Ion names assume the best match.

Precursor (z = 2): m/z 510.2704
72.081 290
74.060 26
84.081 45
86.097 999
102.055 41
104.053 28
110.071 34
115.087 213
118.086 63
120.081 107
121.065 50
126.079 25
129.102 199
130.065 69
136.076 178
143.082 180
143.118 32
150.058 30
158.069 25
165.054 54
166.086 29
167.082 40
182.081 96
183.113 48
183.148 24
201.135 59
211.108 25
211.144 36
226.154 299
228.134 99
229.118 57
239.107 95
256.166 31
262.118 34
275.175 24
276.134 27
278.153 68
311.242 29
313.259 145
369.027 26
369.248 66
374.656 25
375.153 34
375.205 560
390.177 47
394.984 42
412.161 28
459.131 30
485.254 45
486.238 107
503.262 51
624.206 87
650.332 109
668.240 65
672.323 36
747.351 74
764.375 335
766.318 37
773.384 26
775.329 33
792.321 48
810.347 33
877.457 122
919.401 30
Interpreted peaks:
84.081 → immonium K-NH3
86.097 → immonium L/I
104.053 → immonium M
115.087 → a2
120.081 → immonium F
143.082 → b2
150.058 → y1
226.154 → int. PK
228.134 → int. IN
256.166 → b3
262.118 → int. NF
276.134 → int. FQ
278.153 → y2
375.205 → y3
390.177 → int. NFQ
485.254 → y4-H2O
486.238 → y4-NH3
503.262 → y4
650.332 → y5
747.351 → y6-NH3
764.375 → y6
877.457 → y7
Ranking:
* AAINFQPKM [0.99]
Monoisotopic mass: 1018.5270 Da | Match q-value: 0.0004 | Protein: BBSome complex member BBS4 (BBS4, Q96RK4) | Residues: 329-337 | Residues whose order the peaks leave open: none

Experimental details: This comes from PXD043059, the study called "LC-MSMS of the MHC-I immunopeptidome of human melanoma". Sample source (organism): Homo sapiens. Sample conditions: extract: MHC class I immunoprecipitated peptides. Protease: none. The mass spectrometer used for acquisition was orbitrap.